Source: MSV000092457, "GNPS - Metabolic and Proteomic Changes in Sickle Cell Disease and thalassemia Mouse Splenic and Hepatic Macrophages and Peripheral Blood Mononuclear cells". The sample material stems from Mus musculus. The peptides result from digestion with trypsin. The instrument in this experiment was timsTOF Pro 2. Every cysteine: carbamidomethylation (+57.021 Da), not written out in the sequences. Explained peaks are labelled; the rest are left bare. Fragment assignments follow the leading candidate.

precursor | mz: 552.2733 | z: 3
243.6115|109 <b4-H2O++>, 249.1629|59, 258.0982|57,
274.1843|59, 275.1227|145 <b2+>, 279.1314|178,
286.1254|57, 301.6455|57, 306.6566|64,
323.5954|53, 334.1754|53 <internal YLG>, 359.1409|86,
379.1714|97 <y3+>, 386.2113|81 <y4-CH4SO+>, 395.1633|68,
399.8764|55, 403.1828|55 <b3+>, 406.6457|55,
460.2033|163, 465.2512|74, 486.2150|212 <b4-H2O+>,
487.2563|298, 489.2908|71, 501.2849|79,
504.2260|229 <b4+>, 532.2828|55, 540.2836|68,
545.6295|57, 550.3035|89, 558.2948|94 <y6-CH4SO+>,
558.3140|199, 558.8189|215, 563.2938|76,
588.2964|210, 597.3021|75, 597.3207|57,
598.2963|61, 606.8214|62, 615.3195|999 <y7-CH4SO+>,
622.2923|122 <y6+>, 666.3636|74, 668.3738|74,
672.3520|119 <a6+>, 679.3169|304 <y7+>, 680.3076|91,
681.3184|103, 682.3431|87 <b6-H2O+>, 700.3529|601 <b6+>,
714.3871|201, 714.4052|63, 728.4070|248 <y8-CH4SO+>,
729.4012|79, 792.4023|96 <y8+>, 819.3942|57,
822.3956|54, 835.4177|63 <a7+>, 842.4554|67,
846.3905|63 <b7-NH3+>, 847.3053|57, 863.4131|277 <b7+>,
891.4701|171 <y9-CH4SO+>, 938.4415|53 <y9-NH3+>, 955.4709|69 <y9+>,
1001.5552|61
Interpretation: HHQTPVYLGATAGM[Oxidation]R
ID confidence: 0.99
Elemental formula: C71H111N23O21S | Mass error: -3.9 ppm | Matched intensity: 54% | Measured neutral mass: 1653.798 Da